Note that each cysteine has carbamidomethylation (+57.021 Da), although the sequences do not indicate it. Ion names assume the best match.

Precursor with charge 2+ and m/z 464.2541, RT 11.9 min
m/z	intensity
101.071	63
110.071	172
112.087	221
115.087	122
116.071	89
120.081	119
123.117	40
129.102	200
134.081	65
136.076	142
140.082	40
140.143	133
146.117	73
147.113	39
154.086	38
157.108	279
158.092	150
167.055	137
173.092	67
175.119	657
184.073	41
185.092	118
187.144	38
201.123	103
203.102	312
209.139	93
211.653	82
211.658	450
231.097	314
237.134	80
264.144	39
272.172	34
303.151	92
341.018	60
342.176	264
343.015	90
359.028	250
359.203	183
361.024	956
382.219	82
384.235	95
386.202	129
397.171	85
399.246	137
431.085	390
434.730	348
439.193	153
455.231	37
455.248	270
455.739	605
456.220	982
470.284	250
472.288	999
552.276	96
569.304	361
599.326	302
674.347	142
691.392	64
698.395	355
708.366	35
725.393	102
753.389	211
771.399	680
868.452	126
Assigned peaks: 175.119: y1 +R, 359.203: y3 +PS, 472.288: y4 +I, 674.347: y6 +SD, 771.399: y7 +P, 386.202: y7++, 456.220: b4, 569.304: b5 +I, 753.389: b7 +PS, 157.108: y1-H2O, 158.092: y1-NH3, 342.176: y3-NH3, 237.134: b2-NH3, 439.193: b4-NH3, 552.276: b5-NH3, 725.393: a7, 455.248: precursor-H2O++, 455.739: precursor-NH3++, 185.092: internal PS, 112.087: immonium R-NH3
Sequences that fit:
- RPSDIPSR 0.98
Theoretical neutral mass: 926.4934 Da; Matched intensity: 50%; Backbone bonds with an ion: 5 of 7; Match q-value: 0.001; Observed mass: 926.494 Da; Residues whose order the peaks leave open: S3-D4, P6-S7

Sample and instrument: Experimental condition: material: paint reconstruction (mock-up). Digestion of the proteins employed trypsin. The technique used to fragment the peptides was HCD.